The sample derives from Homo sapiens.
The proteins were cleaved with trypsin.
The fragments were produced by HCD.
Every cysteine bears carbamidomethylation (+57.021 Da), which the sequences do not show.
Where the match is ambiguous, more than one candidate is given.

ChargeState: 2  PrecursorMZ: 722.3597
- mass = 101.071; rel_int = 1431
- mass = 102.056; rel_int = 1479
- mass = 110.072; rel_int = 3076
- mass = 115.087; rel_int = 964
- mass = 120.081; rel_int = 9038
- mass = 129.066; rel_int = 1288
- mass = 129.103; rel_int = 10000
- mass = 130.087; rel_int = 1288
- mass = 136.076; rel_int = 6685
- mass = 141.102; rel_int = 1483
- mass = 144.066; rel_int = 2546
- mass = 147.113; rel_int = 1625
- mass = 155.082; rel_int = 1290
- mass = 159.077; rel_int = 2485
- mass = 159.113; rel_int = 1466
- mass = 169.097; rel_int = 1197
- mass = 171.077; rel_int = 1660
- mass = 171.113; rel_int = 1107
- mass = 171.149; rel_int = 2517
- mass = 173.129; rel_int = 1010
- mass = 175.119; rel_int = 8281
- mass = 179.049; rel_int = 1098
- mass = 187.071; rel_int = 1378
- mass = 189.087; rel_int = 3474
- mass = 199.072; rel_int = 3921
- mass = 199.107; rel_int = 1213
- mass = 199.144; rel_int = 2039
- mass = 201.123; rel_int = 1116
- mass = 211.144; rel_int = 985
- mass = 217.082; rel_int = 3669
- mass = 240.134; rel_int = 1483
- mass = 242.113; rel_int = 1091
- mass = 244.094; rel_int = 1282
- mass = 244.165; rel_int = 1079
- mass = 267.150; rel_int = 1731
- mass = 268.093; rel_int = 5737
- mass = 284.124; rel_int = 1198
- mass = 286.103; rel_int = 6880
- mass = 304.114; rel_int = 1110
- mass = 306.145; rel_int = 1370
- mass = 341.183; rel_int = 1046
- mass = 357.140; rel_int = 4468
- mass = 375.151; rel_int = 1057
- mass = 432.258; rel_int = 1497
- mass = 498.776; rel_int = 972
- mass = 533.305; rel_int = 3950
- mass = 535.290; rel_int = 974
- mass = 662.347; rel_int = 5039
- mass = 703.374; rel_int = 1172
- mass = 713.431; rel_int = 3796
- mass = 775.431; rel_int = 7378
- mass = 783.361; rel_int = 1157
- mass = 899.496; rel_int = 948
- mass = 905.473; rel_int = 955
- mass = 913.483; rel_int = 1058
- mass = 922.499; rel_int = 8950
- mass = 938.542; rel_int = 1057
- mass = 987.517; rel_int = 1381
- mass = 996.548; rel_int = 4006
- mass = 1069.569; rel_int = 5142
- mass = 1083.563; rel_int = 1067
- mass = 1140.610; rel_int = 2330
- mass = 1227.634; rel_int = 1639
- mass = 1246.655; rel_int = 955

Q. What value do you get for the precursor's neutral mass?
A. Multiplying (m/z − 1.00728) by 2 gives a neutral mass of 1442.705 Da.

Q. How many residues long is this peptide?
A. 12 residues long.

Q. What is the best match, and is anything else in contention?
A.
#1 DTSAFFLETKER	very strong

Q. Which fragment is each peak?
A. {"102.06": "imm E", "120.08": "imm F", "159.08": "int(SA)", "175.12": "y1", "189.09": "a2", "199.07": "b2-18", "217.08": "b2", "286.10": "b3-18", "304.11": "b3", "306.15": "int(SAF)", "357.14": "b4-18", "375.15": "b4", "432.26": "y3", "533.31": "y4", "535.29": "y8^2", "662.35": "y5", "775.43": "y6", "905.47": "y7-17", "922.50": "y7", "1069.57": "y8", "1140.61": "y9", "1227.63": "y10"}

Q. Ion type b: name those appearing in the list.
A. b2, b3 and b4.